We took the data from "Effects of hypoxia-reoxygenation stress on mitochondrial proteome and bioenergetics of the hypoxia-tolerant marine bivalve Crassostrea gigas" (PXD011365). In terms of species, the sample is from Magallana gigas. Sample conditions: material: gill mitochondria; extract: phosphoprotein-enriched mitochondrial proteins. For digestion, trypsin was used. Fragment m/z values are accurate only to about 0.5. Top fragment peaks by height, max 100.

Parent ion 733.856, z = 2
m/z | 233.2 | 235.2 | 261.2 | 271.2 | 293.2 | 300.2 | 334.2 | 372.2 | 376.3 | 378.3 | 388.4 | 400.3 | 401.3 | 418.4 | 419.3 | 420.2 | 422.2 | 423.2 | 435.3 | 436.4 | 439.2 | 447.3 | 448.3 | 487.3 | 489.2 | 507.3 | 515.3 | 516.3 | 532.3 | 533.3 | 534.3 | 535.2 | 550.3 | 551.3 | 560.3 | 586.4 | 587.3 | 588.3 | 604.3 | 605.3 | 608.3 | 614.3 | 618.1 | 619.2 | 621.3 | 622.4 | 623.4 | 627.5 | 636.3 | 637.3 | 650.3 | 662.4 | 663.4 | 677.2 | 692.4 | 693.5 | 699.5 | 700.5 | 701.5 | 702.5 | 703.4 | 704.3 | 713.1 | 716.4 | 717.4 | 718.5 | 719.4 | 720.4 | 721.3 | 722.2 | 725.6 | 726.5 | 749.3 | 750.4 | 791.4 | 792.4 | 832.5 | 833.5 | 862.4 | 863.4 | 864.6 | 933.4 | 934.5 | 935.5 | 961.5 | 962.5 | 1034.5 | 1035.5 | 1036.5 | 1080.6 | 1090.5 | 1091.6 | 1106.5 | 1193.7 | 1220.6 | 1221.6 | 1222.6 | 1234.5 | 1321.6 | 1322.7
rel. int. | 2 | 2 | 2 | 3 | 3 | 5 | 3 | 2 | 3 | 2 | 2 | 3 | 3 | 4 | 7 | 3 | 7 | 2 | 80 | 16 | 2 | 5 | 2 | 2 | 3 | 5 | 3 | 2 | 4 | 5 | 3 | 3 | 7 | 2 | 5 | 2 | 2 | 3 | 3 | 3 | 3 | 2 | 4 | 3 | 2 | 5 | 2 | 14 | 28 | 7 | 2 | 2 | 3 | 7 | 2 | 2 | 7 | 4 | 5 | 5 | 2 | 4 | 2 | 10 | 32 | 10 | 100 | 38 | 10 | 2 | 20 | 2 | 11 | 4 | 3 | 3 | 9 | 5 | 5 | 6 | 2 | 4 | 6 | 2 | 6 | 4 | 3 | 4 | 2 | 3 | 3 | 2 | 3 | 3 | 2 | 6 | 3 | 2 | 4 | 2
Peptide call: M[+15.9949]VDATAAESDLISK
Probability: 90%
Mods: oxidation on M1
Theoretical neutral mass: 1465.6970 Da
Matched intensity: 4%
Cleavages seen: 6 of 13
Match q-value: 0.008
Measured neutral mass: 1465.697 Da
Peak annotations: y6 at 662.4 | y7 at 791.4 | y8 at 862.4 | y9 at 933.4 | y10 at 1034.5 | y12 at 1220.6 | b6 at 605.3 | b6-H2O at 587.3 | a3 at 334.2